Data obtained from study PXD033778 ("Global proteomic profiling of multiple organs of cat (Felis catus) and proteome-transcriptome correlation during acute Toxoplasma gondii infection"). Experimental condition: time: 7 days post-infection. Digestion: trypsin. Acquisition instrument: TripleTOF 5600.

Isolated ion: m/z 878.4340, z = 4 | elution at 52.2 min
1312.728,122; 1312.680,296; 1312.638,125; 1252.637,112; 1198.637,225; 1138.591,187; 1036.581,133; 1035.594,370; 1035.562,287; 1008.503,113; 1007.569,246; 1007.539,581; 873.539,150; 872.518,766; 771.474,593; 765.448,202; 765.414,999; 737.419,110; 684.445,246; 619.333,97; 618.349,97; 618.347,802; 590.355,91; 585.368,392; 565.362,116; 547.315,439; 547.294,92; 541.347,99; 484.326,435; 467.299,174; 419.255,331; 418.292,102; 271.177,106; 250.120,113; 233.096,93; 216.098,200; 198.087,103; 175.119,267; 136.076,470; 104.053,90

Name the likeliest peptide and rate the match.
[iTRAQ8plex]-NQAFIEMNTEEAANTMVNYYTSVTPVLR (confident, 99%)

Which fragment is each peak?
b4	765.414
y8	872.518
y7	771.474
b6	1007.539
Imm-Y	136.076
b2	547.315
y4	484.326
y5	585.368
y9	1035.594
b1	419.255
y11	1312.680
y1	175.119
y6	684.445
y10	1198.637
int(NT)	216.098
b7	1138.591
y4-NH3	467.299
b8	1252.637
y2-NH3	271.177
int(NT-H2O)	198.087
b3	618.349
int(TM)	233.096
a3	590.355
Imm-M	104.053

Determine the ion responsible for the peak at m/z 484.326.
The ion y4 gives the peak at m/z 484.326; it corresponds to the last 4 residues (PVLR), charge 1+.